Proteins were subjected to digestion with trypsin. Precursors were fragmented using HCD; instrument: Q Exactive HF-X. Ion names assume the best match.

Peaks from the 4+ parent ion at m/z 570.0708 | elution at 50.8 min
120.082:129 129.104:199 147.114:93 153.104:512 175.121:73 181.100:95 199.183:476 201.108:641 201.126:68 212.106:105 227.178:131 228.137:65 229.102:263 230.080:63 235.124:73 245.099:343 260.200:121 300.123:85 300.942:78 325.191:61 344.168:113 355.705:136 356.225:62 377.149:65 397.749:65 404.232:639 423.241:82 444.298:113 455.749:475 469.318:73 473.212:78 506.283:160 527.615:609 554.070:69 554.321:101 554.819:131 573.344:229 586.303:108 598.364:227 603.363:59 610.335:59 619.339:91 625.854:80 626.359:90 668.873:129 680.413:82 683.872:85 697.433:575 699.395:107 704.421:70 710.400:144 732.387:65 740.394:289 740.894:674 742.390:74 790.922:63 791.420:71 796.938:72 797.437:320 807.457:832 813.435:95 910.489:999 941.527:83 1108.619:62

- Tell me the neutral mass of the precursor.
  The value is 2276.254 Da, the product of (m/z − 1.00728) and 4.

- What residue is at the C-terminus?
  R (arginine).

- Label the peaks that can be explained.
  175.121 -> y1, 444.298 -> y4, 573.344 -> y5, 710.400 -> y6, 355.705 -> y6^2, 807.457 -> y7, 404.232 -> y7^2, 1108.619 -> y10, 554.819 -> y10^2, 619.339 -> y11^2, 668.873 -> y12^2, 742.390 -> y13^2, 790.922 -> y14^2, 527.615 -> y14^3, 469.318 -> b4, 598.364 -> b5, 697.433 -> b6, 397.749 -> b7^2, 941.527 -> b8, 610.335 -> y11-H2O^2, 680.413 -> b6-NH3, 554.070 -> parent-CH4SO^4, 344.168 -> int VPM(+15.99), 356.225 -> int LIE, 473.212 -> int EVPM(+15.99), 554.321 -> parent-CH4SO^4+i, 791.420 -> y14^2+i

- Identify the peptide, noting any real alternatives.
  KNLIEVPM(+15.99)VESTIPHEVIGR - almost certain

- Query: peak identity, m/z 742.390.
  The ion at m/z 742.390 is y13^2, corresponding to the last 13 residues (MVESTIPHEVIGR), charge 2+.